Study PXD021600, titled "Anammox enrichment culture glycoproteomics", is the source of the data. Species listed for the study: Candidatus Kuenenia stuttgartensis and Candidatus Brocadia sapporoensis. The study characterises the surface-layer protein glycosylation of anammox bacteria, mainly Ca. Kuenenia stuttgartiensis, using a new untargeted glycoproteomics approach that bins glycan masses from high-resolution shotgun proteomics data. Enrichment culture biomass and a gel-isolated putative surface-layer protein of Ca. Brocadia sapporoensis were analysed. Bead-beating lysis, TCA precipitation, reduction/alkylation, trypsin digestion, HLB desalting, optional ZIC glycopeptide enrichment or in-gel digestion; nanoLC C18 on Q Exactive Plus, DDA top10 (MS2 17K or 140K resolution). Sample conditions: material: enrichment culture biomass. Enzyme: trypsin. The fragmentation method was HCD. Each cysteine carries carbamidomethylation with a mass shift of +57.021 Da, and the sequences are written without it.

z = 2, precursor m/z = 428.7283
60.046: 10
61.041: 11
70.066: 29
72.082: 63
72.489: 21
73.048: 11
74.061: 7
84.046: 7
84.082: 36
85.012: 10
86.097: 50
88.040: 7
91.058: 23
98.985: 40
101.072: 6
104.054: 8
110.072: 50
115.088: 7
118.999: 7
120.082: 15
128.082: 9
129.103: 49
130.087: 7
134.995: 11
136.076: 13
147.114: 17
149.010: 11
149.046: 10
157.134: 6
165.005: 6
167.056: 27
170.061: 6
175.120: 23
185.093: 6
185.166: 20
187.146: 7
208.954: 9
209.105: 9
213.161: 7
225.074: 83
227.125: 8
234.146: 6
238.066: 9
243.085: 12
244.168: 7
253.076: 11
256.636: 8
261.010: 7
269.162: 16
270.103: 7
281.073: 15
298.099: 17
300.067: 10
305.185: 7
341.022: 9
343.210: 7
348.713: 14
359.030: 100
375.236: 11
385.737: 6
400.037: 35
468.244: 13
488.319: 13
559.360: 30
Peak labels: {"60.046": "imm(S)", "86.097": "imm(L/I)", "110.072": "imm(H)", "175.120": "y1", "270.103": "a2", "298.099": "b2", "348.713": "y6^2", "375.236": "y3", "488.319": "y4", "559.360": "y5"}
Ranking: {"CHAILSR": "secure"}
PTMs: only the fixed ones; Formula: C35H61N13O10S; Matched intensity: 20%; Backbone bonds with an ion: 5 of 6; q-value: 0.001; Order not shown by the fragments: L5-S6